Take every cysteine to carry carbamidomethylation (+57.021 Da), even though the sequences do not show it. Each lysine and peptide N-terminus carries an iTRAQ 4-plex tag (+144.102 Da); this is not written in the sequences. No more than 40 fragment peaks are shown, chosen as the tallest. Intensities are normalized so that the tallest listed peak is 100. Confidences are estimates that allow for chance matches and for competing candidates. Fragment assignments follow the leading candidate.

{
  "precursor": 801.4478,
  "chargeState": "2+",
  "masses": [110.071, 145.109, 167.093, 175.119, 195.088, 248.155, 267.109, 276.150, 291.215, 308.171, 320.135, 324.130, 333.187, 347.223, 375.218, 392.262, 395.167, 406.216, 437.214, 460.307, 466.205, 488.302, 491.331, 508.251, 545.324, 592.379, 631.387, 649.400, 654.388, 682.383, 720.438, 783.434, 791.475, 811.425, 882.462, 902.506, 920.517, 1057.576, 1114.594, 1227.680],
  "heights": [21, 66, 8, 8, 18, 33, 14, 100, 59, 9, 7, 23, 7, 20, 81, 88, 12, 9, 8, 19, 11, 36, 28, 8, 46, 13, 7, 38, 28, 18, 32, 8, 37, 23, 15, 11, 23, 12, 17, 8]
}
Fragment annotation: 276.150 -> b1 | 392.262 -> y2 | 375.218 -> b2 | 145.109 -> whole tag | 291.215 -> y1 | 545.324 -> b4 | 649.400 -> y5 | 791.475 -> y7 | 488.302 -> b3 | 248.155 -> a1 | 720.438 -> y6 | 654.388 -> a5 | 491.331 -> y3 | 920.517 -> y8 | 811.425 -> b6 | 324.130 -> int(GHE) | 110.071 -> immonium H | 347.223 -> a2 | 460.307 -> a3 | 682.383 -> b5 | 195.088 -> int(GH) | 1114.594 -> y10 | 882.462 -> b7 | 267.109 -> int(HE) | 592.379 -> y4 | 395.167 -> int(GHEA) | 1057.576 -> y9 | 902.506 -> y8-H2O | 308.171 -> int(LGH) | 406.216 -> b6 2+ | 437.214 -> int(LGHE) | 1227.680 -> y11 | 167.093 -> int(GH-CO) | 783.434 -> a6 | 631.387 -> y5-H2O
Best match: MVLGHEAAGTVTK
Certainty: confident, 99%
Calculated monoisotopic mass: 1600.8850 Da
Share of listed intensity explained: 96%
Backbone bonds with an ion: 12 of 12
Protein match: Sorbitol dehydrogenase (Sord, Q64442)
Residues: 66-78
Protein's organism: Mus musculus
Measured neutral mass: 1600.881 Da
Specificity: one end was not made by the enzyme

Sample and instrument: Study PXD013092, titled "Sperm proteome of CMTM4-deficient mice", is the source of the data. This one is from Mus musculus. Experimental condition: material: sperm; itraq mix: Cmtm4 knockout and wild type. Digest: trypsin. The instrument in this experiment was Q Exactive.